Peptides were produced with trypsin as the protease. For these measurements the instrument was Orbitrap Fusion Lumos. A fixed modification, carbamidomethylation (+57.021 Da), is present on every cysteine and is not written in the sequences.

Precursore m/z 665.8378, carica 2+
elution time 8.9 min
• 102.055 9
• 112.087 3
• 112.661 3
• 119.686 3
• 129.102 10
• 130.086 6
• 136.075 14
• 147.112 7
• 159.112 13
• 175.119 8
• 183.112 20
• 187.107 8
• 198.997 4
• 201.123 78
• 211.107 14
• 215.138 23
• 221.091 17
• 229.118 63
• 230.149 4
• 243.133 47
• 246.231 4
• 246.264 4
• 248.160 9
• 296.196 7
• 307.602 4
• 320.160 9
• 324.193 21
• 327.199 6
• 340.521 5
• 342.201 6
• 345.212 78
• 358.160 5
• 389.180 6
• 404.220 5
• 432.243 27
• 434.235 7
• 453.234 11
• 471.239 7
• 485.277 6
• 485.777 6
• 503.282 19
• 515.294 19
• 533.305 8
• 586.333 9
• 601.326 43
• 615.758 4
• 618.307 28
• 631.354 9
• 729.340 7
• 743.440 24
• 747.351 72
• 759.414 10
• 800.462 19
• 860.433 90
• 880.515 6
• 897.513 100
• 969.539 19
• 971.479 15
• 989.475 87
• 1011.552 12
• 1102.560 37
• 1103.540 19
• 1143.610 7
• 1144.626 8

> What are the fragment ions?
147.112 y1 +K | 248.160 y2 +T | 345.212 y3 +P | 432.243 y4 +S | 503.282 y5 +A | 618.307 y6 +D | 747.351 y7 +E | 860.433 y8 +I | 989.475 y9 +E | 1102.560 y10 +I | 229.118 b2 +EV | 342.201 b3 +I | 471.239 b4 +E | 129.102 y1-H2O | 130.086 y1-NH3 | 230.149 y2-H2O | 327.199 y3-H2O | 729.340 y7-H2O | 211.107 b2-H2O | 324.193 b3-H2O | 453.234 b4-H2O | 102.055 a1 | 201.123 a2 | 215.138 IE-CO internal | 243.133 IE internal | 358.160 IED internal

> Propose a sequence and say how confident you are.
EVIEIEDASPTK (confidence 99%)

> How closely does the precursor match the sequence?
Expected m/z 665.8405; deviation -4.0 ppm.

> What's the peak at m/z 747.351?
The m/z 747.351 peak is y7, meaning the last 7 residues (EDASPTK), charge 1+.

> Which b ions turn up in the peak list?
b2, b3 and b4.